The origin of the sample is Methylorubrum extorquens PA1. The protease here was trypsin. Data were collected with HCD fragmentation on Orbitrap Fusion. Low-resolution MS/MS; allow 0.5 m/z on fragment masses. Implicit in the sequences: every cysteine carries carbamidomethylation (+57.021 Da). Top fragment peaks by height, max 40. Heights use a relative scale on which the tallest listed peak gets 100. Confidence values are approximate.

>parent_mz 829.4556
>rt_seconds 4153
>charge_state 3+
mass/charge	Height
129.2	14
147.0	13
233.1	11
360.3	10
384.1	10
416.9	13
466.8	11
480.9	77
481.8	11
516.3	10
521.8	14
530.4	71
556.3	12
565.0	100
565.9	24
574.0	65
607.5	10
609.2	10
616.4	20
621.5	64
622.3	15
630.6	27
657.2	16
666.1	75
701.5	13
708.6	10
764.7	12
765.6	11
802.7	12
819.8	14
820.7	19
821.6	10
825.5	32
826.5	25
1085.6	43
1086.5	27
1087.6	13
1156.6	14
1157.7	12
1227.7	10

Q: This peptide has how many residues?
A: The peptide is 22 residues long.

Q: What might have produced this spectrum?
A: RINPHTIQVSLAAPYPGTFLYK (secure)

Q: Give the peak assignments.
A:
- 147.0: y1 +K
- 825.5: y7
- 1085.6: y9 +PY
- 1156.6: y10 +A
- 1227.7: y11 +A
- 384.1: b3 +RIN
- 360.3: b6++ +PHT
- 416.9: b7++ +I
- 480.9: b8++ +Q
- 530.4: b9++ +V
- 574.0: b10++ +S
- 630.6: b11++ +L
- 666.1: b12++ +A
- 621.5: b11-H2O++
- 129.2: a1 or y1-H2O
- 701.5: b13++ or b6-H2O
- 1086.5: y9 13C
- 1157.7: y10 13C

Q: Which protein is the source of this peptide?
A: Hopanoid biosynthesis associated radical SAM protein HpnJ (hpnJ, A0A1S1P5S0), residues 364 to 385.

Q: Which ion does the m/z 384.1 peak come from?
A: The ion b3 accounts for m/z 384.1: the first 3 residues (RIN), charge 1+.

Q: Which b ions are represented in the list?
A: b3, b6, b7, b8, b9, b10, b11 and b12.